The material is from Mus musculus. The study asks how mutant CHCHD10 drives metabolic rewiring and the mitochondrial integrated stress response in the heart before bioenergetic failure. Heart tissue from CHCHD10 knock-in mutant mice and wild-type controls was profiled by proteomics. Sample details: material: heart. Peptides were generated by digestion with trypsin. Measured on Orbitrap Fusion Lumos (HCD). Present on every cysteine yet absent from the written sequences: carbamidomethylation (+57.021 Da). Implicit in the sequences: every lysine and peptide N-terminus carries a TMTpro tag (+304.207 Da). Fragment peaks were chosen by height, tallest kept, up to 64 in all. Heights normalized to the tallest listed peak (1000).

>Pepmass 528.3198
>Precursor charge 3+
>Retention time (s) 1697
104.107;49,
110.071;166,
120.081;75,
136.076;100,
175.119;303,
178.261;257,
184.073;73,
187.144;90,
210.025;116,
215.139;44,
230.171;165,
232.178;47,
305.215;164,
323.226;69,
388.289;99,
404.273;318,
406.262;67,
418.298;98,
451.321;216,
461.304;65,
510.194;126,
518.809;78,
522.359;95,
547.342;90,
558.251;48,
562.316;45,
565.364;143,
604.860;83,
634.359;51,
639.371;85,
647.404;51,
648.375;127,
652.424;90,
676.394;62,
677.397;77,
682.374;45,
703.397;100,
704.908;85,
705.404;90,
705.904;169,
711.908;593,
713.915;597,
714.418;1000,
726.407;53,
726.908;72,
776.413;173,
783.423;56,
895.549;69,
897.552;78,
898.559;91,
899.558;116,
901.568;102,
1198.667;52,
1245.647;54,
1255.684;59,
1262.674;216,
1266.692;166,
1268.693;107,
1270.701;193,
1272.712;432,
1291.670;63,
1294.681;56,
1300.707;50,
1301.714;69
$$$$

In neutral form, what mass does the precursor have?
Subtract 1.00728 from the m/z and multiply the result by 3: 1581.938 Da.

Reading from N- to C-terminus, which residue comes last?
Arginine, R.

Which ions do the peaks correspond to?
* 175.119 = y1
* 404.273 = y4^2+
* 518.809 = y6^2+
* 418.298 = b1
* 547.342 = b2
* 776.413 = b4
* 604.860 = b5^2+
* 648.375 = b6^2+
* 639.371 = b6-18^2+
* 305.215 = whole tag

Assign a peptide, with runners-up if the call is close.
LENDKSIR 0.99

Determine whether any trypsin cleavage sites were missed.
The peptide has 1, after K5.

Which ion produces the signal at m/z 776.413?
For m/z 776.413, the assignment is b4: the first 4 residues (LEND), charge 1+.

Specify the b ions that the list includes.
b1, b2, b4, b5 and b6.

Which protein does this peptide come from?
Enoyl-CoA delta isomerase 1, mitochondrial (Eci1, P42125), residues 72 to 79.